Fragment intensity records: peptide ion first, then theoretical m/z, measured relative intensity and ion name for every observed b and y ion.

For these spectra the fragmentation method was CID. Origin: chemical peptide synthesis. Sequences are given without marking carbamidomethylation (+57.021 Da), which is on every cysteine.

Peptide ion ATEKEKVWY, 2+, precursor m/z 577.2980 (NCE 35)
173.092 | 4 "b2"
182.081 | 8 "y1"
368.160 | 54 "y2"
426.734 | 8 "y6^2"
430.230 | 8 "b4"
467.229 | 8 "y3"
486.761 | 100 "b8^2"
491.256 | 19 "y7^2"
541.779 | 31 "y8^2"
559.272 | 46 "b5"
595.324 | 12 "y4"
687.367 | 27 "b6"
724.366 | 31 "y5"
786.436 | 81 "b7"
852.461 | 27 "y6"
972.515 | 15 "b8"
981.504 | 15 "y7"

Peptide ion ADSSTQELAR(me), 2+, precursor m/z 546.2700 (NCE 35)
187.071 | 15 "b2"
189.135 | 25 "y1"
260.172 | 48 "y2"
274.103 | 21 "b3"
315.682 | 4 "y5^2"
361.135 | 6 "b4"
366.206 | 8 "y6^2"
373.256 | 46 "y3"
409.722 | 1 "y7^2"
453.238 | 100 "y8^2"
462.183 | 14 "b5"
502.298 | 70 "y4"
510.751 | 22 "y9^2"
590.242 | 18 "b6"
630.357 | 69 "y5"
719.284 | 15 "b7"
731.405 | 54 "y6"
818.437 | 39 "y7"
832.368 | 29 "b8"
903.405 | 30 "b9"
905.469 | 44 "y8"

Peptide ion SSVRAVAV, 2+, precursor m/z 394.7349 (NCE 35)
118.086 | 12 "y1"
175.071 | 6 "b2"
189.123 | 52 "y2"
251.143 | 1 "b5^2"
274.140 | 1 "b3"
288.192 | 2 "y3"
300.677 | 5 "b6^2"
307.703 | 2 "y6^2"
336.195 | 27 "b7^2"
351.219 | 2 "y7^2"
359.229 | 4 "y4"
430.241 | 4 "b4"
501.278 | 7 "b5"
515.330 | 8 "y5"
600.346 | 100 "b6"
614.398 | 14 "y6"
671.383 | 80 "b7"

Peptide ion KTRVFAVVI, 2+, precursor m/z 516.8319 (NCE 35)
231.170 | 14 "y2"
243.163 | 1 "b4^2"
352.216 | 2 "b6^2"
386.251 | 4 "b3"
401.276 | 1 "y4"
401.750 | 32 "b7^2"
451.285 | 100 "b8^2"
485.319 | 5 "b4"
632.388 | 2 "b5"
703.425 | 5 "b6"
802.493 | 41 "b7"
803.514 | 17 "y7"
901.562 | 6 "b8"
904.561 | 4 "y8"

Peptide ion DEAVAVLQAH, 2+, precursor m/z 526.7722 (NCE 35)
156.077 | 14 "y1"
227.114 | 5 "y2"
245.077 | 8 "b2"
284.166 | 3 "y5^2"
316.114 | 16 "b3"
355.172 | 13 "y3"
369.219 | 2 "y7^2"
404.737 | 2 "y8^2"
415.182 | 35 "b4"
468.257 | 32 "y4"
469.259 | 9 "y9^2"
486.219 | 15 "b5"
567.325 | 23 "y5"
585.288 | 21 "b6"
638.362 | 100 "y6"
698.372 | 26 "b7"
737.430 | 14 "y7"
808.468 | 12 "y8"
826.430 | 6 "b8"
897.468 | 6 "b9"

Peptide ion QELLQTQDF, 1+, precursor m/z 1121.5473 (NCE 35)
371.193 | 11 "b3"
409.172 | 5 "y3"
484.277 | 16 "b4"
510.219 | 30 "y4"
612.335 | 40 "b5"
638.278 | 57 "y5"
713.383 | 31 "b6"
751.362 | 32 "y6"
841.441 | 41 "b7"
864.446 | 42 "y7"
956.468 | 100 "b8"
993.489 | 8 "y8"

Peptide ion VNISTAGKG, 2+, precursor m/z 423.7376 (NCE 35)
204.134 | 2 "y2"
214.119 | 85 "b2"
261.156 | 11 "y3"
317.182 | 3 "y7^2"
327.203 | 36 "b3"
332.193 | 11 "y4"
374.203 | 5 "y8^2"
386.222 | 33 "b8^2"
414.235 | 47 "b4"
433.241 | 27 "y5"
515.282 | 6 "b5"
520.273 | 100 "y6"
586.320 | 7 "b6"
633.357 | 100 "y7"
643.341 | 4 "b7"
747.400 | 15 "y8"